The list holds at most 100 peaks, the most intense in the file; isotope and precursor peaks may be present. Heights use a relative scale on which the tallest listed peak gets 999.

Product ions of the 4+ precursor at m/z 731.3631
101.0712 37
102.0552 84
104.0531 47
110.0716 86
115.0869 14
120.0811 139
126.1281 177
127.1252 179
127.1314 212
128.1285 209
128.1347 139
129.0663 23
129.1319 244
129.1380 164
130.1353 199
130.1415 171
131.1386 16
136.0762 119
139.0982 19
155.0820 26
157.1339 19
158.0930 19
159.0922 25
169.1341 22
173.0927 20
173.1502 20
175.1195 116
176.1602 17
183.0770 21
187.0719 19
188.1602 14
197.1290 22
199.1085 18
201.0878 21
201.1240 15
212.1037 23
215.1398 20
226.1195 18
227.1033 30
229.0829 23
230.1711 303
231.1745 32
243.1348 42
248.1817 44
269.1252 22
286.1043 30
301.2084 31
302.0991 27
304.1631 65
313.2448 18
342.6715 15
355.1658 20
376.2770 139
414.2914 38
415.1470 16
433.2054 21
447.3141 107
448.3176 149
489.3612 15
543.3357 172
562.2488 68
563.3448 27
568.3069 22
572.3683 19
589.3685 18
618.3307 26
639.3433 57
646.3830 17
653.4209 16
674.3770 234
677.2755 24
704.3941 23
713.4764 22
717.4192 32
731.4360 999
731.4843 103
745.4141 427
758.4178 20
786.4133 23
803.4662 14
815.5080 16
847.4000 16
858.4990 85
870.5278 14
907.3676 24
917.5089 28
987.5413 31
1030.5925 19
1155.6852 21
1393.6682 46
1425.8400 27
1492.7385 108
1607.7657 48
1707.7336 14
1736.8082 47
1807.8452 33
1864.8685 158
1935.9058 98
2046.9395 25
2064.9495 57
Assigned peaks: internal-AG-CO at 101.0712; Imm-E at 102.0552; Imm-M at 104.0531; tag reporter at 126.1281; tag reporter at 127.1252; tag reporter at 127.1314; tag reporter at 128.1285; tag reporter at 128.1347; internal-AG at 129.0663; tag reporter at 129.1319; tag reporter at 129.1380; tag reporter at 130.1353; tag reporter at 130.1415; tag reporter at 131.1386; y1-NH3 at 158.0930; internal-EA-CO at 173.0927; y1 at 175.1195; internal-EA-H2O at 183.0770; internal-EA at 201.0878; internal-LE-CO at 215.1398; cleaved tag at 230.1711; cleaved tag+i at 231.1745; internal-LE at 243.1348; b1 at 301.2084; y2 at 304.1631; b2 at 414.2914; y3 at 433.2054; b3 at 543.3357; y4 at 562.2488; a4 at 646.3830; b4 at 674.3770; y5 at 677.2755; a5 at 717.4192; b5 at 745.4141; b6 at 858.4990; y7 at 907.3676; b7 at 987.5413; y9 at 1393.6682; y10 at 1492.7385; y11 at 1607.7657; y12 at 1736.8082; y13 at 1807.8452; y14 at 1864.8685; y15 at 1935.9058; y16-H2O at 2046.9395; y16 at 2064.9495
Rank 1: (+229.16)-ALEMAIEAGAEDVK(+229.16)ETEDEEER (confidence 99%)
Modifications: a TMT 6/10/11-plex tag on the N-terminus and a TMT 6/10/11-plex tag on K14
Chemical formula: C116[13C]8H202N28[15N]2O48S
Intensity explained: 61%
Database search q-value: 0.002
Protein's organism: Homo sapiens
Precursor neutral mass: 2921.423 Da
Order taken from the database: K14-E15, T16-E17

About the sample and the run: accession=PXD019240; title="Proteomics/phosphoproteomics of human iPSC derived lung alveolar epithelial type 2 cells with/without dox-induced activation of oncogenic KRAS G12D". The biological source of the sample is Homo sapiens. The sample: strain: iPSC line with NKX2-1 GFP and SFTPC tdTomato reporters; material: iPSC-derived alveolar epithelial type 2 cells; genotype: doxycycline-inducible KRAS G12D in AAVS1; extract: whole proteome; tmt mix: doxycycline vs vehicle. Proteins were digested with trypsin. Acquisition was done on Q Exactive HF-X. Multiply charged fragments may be listed at their singly charged m/z, since the data were charge-deconvoluted.